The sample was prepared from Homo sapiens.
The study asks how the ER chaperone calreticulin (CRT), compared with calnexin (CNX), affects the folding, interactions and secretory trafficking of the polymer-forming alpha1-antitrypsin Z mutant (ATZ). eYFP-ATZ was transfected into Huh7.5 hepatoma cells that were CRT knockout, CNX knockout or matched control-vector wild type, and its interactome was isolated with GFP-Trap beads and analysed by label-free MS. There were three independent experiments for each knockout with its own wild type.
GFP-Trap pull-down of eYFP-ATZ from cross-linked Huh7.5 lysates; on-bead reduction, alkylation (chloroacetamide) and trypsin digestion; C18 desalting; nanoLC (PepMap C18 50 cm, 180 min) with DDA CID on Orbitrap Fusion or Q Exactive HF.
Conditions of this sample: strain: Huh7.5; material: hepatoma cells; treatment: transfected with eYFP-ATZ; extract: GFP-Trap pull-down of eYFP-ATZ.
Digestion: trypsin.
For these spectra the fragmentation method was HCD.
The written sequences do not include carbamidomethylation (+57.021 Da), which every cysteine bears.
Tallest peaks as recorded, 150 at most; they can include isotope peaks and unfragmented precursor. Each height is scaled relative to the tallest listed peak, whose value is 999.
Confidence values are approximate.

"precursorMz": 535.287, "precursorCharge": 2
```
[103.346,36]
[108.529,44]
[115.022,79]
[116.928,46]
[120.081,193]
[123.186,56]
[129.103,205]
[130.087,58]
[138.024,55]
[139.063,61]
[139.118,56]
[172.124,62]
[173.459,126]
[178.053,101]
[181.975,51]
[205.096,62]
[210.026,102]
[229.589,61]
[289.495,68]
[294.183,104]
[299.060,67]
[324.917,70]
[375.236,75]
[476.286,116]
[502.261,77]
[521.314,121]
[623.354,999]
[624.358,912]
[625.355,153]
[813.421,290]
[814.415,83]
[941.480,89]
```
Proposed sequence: KQYEGGIFK (near certain)
Chemical formula: C50H76N12O14
Calculated mass: 1068.5604 Da
Bond coverage: 4 of 8
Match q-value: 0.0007
Protein: Uridine 5'-monophosphate synthase (UMPS, P11172)
Residues the ladder does not order: Y3-E4, G5-I7, F8-K9
Peak annotations: 120.081 is imm. F | 129.103 is y1-H2O | 130.087 is y1-NH3 | 294.183 is y2 | 521.314 is y5 | 813.421 is y7 | 941.480 is y8